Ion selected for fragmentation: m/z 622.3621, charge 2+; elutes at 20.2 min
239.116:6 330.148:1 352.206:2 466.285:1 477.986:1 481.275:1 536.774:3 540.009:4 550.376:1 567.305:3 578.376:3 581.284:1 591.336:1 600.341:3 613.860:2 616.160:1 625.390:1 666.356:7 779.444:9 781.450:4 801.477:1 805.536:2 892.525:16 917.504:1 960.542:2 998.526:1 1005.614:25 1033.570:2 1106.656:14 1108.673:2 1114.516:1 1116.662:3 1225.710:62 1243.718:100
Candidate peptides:
1. HTIILVQYTR | 99%
Modifications: none | Elemental formula: C57H94N16O15 | Monoisotopic mass: 1242.7085 Da | Explained intensity: 64% | Backbone bonds with an ion: 5 of 9 | Stretches of unproven order: V6-R10
Identified fragments:
239.116 6 b2
330.148 1 none
352.206 2 none
466.285 1 none
477.986 1 none
481.275 1 none
536.774 3 none
540.009 4 none
550.376 1 a5
567.305 3 none
578.376 3 b5
581.284 1 none
591.336 1 none
600.341 3 none
613.860 2 precursor-17(2+)
616.160 1 none
625.390 1 none
666.356 7 y5
779.444 9 y6
781.450 4 none
801.477 1 none
805.536 2 none
892.525 16 y7
917.504 1 none
960.542 2 none
998.526 1 none
1005.614 25 y8
1033.570 2 none
1106.656 14 y9
1108.673 2 none
1114.516 1 none
1116.662 3 none
1225.710 62 none
1243.718 100 precursor

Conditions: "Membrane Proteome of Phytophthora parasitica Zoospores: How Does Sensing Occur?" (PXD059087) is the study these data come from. Organism(s): Phytophthora nicotianae. Enzyme: trypsin. The data come from timsTOF Pro.